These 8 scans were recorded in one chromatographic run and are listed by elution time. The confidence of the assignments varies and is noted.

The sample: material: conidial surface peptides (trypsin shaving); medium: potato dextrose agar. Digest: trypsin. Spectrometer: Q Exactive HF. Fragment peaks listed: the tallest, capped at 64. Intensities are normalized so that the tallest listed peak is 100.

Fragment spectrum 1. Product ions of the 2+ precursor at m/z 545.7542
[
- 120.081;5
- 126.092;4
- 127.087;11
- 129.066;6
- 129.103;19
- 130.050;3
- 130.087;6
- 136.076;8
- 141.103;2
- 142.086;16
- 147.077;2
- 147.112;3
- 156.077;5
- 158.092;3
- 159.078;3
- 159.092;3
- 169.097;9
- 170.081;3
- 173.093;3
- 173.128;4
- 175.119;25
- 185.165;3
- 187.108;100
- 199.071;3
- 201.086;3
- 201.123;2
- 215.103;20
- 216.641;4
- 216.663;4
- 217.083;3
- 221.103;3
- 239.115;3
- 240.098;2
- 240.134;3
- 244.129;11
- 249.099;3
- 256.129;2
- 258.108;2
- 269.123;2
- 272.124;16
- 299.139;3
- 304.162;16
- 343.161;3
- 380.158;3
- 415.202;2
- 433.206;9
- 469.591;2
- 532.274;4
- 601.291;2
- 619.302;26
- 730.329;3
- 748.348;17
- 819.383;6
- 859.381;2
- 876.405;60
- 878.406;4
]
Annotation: 175.12 y1 | 304.16 y2 | 433.21 y3 | 532.27 y4 | 619.30 y5 | 748.35 y6 | 819.38 y7 | 876.41 y8 | 215.10 b2 | 272.12 b3 | 343.16 b4 | 158.09 y1-NH3 | 601.29 y5-H2O | 859.38 y8-NH3 | 187.11 a2 | 244.13 a3 | 129.07 internal GA | 173.09 internal AE-CO | 199.07 internal ES-H2O | 201.09 internal AE | 217.08 internal ES | 240.10 internal GAE-H2O | 258.11 internal GAE
Possible identities:
1) DVGAESVEER	99%
Theoretical neutral mass: 1089.4938 Da | Cleavages seen: 8 of 9 | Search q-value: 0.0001 | Peptide ends: one end was not made by the enzyme | Order not shown by the fragments: D1-V2

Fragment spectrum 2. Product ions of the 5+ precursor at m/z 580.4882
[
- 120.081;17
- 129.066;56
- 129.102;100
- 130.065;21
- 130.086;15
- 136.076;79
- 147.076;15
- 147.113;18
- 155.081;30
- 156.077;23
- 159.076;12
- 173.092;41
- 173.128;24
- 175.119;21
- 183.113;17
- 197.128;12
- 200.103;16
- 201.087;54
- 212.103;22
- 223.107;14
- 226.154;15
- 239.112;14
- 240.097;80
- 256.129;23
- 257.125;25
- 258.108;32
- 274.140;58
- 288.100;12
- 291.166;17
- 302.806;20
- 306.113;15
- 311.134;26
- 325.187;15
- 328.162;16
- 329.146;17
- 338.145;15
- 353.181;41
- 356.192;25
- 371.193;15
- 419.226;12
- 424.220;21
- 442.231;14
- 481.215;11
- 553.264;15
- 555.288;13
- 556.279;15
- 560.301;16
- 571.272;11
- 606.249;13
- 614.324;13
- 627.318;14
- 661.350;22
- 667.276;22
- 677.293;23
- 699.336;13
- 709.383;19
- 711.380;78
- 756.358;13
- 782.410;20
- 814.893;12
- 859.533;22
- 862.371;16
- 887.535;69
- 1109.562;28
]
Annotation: 147.11 y1 | 291.17 y3 | 419.23 y4 | 556.28 y5 | 627.32 y6 | 756.36 y7 | 1109.56 y10 | 555.29 y10^2+ | 258.11 b2 | 371.19 b3 | 442.23 b4 | 571.27 b5 | 699.34 b6 | 129.10 y1-H2O | 130.09 y1-NH3 | 274.14 y3-NH3 | 814.89 y15-NH3^2+ | 240.10 b2-H2O | 353.18 b3-H2O | 424.22 b4-H2O | 553.26 b5-H2O | 311.13 internal AEQ-H2O | 328.16 internal QQA | 329.15 internal AEQ | 338.15 internal AEH | 356.19 internal QVQ
Possible identities:
1) EQLAEQVQQAQQAEHAPKQEAHQGSK	90%
Theoretical neutral mass: 2897.4016 Da | Cleavages seen: 12 of 25 | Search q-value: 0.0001 | Peptide ends: one end was not made by the enzyme | Order not shown by the fragments: E1-Q2, V7-A16, P17-Q19, G24-S25

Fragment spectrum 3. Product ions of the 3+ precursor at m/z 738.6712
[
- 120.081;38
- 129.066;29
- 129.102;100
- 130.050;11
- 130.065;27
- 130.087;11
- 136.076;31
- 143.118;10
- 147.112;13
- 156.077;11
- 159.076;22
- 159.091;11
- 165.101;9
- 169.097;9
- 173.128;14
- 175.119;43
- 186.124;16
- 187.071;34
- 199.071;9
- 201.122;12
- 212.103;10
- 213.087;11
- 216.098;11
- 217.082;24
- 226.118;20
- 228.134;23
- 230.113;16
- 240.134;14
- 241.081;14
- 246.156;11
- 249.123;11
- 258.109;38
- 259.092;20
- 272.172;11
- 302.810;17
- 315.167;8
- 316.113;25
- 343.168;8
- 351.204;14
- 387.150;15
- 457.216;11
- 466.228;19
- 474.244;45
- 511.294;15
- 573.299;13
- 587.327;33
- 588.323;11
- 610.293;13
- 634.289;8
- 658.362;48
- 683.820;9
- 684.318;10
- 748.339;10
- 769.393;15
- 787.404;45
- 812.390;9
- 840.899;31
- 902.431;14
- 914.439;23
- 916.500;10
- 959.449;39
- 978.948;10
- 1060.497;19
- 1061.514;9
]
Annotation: nothing assigned
Possible identities: no peptide assigned

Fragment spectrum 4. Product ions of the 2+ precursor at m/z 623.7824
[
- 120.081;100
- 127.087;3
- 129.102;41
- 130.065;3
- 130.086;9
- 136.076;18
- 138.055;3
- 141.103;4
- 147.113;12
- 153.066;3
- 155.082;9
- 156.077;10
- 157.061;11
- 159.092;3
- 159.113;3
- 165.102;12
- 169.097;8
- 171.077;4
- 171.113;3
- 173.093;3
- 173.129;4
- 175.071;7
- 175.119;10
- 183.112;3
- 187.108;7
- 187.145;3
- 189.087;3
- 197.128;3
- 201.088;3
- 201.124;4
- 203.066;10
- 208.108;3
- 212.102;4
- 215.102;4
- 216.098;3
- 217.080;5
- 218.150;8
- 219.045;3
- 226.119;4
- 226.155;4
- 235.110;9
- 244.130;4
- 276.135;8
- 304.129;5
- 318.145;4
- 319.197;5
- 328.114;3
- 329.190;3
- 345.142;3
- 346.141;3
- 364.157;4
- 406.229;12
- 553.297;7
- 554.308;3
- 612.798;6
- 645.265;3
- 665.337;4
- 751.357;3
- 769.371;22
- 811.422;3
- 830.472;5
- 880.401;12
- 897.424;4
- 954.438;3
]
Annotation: 147.11 y1 | 218.15 y2 | 319.20 y3 | 406.23 y4 | 553.30 y5 | 769.37 y7 | 897.42 y8 | 203.07 b2 | 129.10 y1-H2O | 130.09 y1-NH3 | 201.12 y2-NH3 | 751.36 y7-H2O | 880.40 y8-NH3 | 175.07 a2 | 155.08 internal TA-H2O | 171.08 internal ST-H2O | 173.09 internal TA | 189.09 internal ST | 216.10 internal QS | 217.08 internal SE | 276.14 internal FQ | 345.14 internal QSE | 120.08 imm(F)
Possible identities:
1) SDFQSEFSTAK	99%
Theoretical neutral mass: 1245.5513 Da | Cleavages seen: 8 of 10 | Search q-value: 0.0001 | Peptide ends: one end was not made by the enzyme | Order not shown by the fragments: S1-D2, S5-E6

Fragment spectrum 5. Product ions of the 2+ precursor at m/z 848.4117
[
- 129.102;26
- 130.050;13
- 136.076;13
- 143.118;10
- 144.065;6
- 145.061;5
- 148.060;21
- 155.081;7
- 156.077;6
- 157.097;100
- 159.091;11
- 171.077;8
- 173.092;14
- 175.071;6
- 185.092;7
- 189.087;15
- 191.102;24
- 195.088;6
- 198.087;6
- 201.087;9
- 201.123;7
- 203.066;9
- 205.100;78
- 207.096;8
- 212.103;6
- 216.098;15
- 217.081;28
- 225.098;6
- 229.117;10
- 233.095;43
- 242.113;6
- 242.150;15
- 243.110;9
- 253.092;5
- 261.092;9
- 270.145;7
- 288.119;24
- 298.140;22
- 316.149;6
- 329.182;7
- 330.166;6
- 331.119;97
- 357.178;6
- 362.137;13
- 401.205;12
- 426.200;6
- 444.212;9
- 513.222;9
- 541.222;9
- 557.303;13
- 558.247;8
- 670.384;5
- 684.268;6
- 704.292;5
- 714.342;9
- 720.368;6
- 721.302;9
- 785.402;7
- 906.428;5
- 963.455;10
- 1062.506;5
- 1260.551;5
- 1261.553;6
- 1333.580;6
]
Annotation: 191.10 y2 | 203.07 b2 | 316.15 b3 | 444.21 b4 | 558.25 b5 | 721.30 b6 | 906.43 b8 | 963.46 b9 | 1062.51 b10 | 173.09 y2-H2O | 288.12 y3-H2O | 401.21 y4-H2O | 298.14 b3-H2O | 426.20 b4-H2O | 541.22 b5-NH3 | 704.29 b6-NH3 | 175.07 a2 | 198.09 internal SGA-H2O | 216.10 internal SGA | 242.15 internal GAL | 329.18 internal SLQ | 330.17 internal LDT | 357.18 internal GALD | 136.08 imm(Y)
Possible identities:
1) DSLQNYKGGVSGALDTA	99%
Theoretical neutral mass: 1694.8111 Da | Cleavages seen: 9 of 16 | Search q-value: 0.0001 | Peptide ends: one end was not made by the enzyme | Order not shown by the fragments: D1-S2, K7-G8, S11-D15, T16-A17

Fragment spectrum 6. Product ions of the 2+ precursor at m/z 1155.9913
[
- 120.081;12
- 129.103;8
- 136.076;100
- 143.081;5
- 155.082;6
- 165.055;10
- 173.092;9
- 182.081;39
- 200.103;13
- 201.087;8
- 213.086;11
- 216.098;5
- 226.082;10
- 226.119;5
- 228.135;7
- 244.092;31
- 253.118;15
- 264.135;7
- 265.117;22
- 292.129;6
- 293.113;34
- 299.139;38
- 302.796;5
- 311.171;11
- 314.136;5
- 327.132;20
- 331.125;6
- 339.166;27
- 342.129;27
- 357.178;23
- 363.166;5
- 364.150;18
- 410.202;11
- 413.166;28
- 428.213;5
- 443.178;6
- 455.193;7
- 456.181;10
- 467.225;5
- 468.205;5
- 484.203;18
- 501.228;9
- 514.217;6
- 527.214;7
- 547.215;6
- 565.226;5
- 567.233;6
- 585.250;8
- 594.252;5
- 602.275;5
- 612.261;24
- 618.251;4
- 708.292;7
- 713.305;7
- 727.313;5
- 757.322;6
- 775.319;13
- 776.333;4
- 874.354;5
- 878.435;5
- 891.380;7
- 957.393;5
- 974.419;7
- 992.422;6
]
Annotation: 182.08 y1 | 253.12 y2 | 708.29 y5 | 244.09 b2 | 357.18 b3 | 428.21 b4 | 891.38 b9 | 992.42 b10 | 364.15 y3-H2O | 527.21 y4-H2O | 226.08 b2-H2O | 339.17 b3-H2O | 410.20 b4-H2O | 467.23 b5-H2O | 468.21 b5-NH3 | 874.35 b9-NH3 | 974.42 b10-H2O | 216.10 a2 | 143.08 internal AA | 173.09 internal EA-CO | 200.10 internal AQ | 201.09 internal EA | 213.09 internal PD | 228.14 internal NL | 264.14 internal QY-CO | 265.12 internal YE-CO | 292.13 internal QY | 293.11 internal YE | 299.14 internal YY-CO | 314.14 internal TPD | 327.13 internal YY | 331.13 internal AGSD | 342.13 internal PDE | 363.17 internal AQY | 413.17 internal PDEA | 443.18 internal TPDE | 455.19 internal QYY | 484.20 internal PDEAA | 612.26 internal PDEAAQ | 120.08 imm(F) | 136.08 imm(Y)
Possible identities:
1) ENLAGSDGFTPDEAAQYYEAY	90%
Theoretical neutral mass: 2309.9601 Da | Cleavages seen: 8 of 20 | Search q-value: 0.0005 | Peptide ends: one end was not made by the enzyme | Order not shown by the fragments: E1-N2, G5-F9, P11-Q16, Y17-E19

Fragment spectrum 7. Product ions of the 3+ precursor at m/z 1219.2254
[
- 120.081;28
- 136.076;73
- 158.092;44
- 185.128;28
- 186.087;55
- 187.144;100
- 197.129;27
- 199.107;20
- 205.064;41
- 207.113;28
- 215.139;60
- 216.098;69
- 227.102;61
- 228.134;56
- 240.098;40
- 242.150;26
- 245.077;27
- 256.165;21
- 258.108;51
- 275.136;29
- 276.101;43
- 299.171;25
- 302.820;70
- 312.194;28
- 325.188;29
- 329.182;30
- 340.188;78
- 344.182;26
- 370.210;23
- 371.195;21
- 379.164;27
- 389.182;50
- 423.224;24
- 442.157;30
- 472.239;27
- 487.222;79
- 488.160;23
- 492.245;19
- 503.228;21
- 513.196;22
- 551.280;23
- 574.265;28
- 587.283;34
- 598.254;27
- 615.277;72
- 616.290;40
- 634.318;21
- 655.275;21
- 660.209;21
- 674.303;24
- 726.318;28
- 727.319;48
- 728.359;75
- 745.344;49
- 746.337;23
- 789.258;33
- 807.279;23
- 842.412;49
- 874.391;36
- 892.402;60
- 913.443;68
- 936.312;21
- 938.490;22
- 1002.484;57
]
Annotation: 275.14 y3 | 1002.48 y10 | 215.14 b2 | 344.18 b3 | 472.24 b4 | 674.30 b6 | 745.34 b7 | 892.40 b8 | 258.11 y3-NH3 | 370.21 y4-H2O | 371.20 y4-NH3 | 938.49 y10-CH4SO | 197.13 b2-H2O | 727.32 b7-H2O | 874.39 b8-H2O | 187.14 a2 | 242.15 internal GAL | 256.17 internal LAA | 276.10 internal M[+15.9949]GA | 299.17 internal ALN | 329.18 internal SQL | 340.19 internal PEI | 379.16 internal YSQ | 487.22 internal PEIM[+15.9949] | 488.16 internal DEDQ | 492.25 internal YSQL | 615.28 internal PEIM[+15.9949]GA | 120.08 imm(F) | 136.08 imm(Y)
Possible identities:
1) TIEQSDAFGDEDQDEVLAAYSQLQPEIM[+15.9949]GALNAA	60%
2) something unlisted	40%

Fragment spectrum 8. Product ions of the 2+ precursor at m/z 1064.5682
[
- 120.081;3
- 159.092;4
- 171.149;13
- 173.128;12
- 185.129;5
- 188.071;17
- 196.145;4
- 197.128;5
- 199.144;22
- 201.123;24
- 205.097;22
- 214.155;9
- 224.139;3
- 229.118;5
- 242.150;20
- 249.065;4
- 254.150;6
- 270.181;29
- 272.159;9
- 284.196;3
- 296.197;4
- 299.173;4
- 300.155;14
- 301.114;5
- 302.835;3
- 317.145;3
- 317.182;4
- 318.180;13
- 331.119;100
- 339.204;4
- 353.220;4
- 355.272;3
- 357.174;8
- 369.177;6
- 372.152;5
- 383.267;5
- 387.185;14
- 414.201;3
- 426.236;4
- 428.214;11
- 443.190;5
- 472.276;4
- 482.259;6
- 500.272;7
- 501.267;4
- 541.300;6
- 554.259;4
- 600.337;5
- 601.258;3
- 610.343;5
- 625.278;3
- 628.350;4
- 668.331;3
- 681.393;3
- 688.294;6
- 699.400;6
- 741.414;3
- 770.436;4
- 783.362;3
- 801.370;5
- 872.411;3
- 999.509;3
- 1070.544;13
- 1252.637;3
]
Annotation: 205.10 y1 | 318.18 y2 | 199.14 b2 | 270.18 b3 | 383.27 b4 | 699.40 b8 | 770.44 b9 | 999.51 b11 | 1070.54 b12 | 681.39 b8-H2O | 171.15 a2 | 355.27 a4 | 254.15 internal ALS-H2O | 272.16 internal ALS | 284.20 internal VAL | 299.17 internal NAI | 300.16 internal IAD | 301.11 internal ADN | 317.15 internal SSAA | 357.17 internal DLQ | 372.15 internal AADN | 387.19 internal SIAD | 428.21 internal ADLQ | 159.09 imm(W)
Possible identities:
1) VVALSSAAADNAISIADLQIW	90%
Theoretical neutral mass: 2127.1212 Da | Cleavages seen: 9 of 20 | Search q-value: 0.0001 | Source protein: Galactose oxidase (ALT_3262, A0AAN4PGI6) | Residues: 176-196 | Peptide ends: one end was not made by the enzyme | Order not shown by the fragments: S5-A8, D10-N11, I13-Q19